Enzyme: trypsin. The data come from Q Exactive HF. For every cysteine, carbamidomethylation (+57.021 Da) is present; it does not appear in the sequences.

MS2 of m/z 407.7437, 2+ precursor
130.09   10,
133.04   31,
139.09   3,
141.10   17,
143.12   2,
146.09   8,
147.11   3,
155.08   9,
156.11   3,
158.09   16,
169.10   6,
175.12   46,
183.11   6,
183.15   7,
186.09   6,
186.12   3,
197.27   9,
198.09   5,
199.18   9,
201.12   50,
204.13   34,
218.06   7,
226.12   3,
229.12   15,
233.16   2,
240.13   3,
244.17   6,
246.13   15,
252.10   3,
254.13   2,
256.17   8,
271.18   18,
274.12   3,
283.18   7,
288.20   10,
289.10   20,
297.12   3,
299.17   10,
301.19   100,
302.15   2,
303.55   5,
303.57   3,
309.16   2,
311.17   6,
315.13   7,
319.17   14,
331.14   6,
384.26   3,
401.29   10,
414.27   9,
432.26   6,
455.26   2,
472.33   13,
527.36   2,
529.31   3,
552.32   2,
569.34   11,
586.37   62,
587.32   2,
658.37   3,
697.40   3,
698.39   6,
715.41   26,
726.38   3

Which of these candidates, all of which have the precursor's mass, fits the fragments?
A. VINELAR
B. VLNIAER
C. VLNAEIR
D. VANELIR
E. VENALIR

E. b and y ions with a match: 2 for A, 2 for B, 3 for C, 4 for D and 7 for E.

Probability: 0.99
Marked peaks:
158.09	y1-NH3
175.12	y1
201.12	a2
229.12	b2
271.18	y2-NH3
288.20	y2
297.12	ENA-H2O internal
299.17	NAL internal
315.13	ENA internal
384.26	y3-NH3
401.29	y3
472.33	y4
569.34	y5-NH3
586.37	y5
697.40	y6-H2O
698.39	y6-NH3
715.41	y6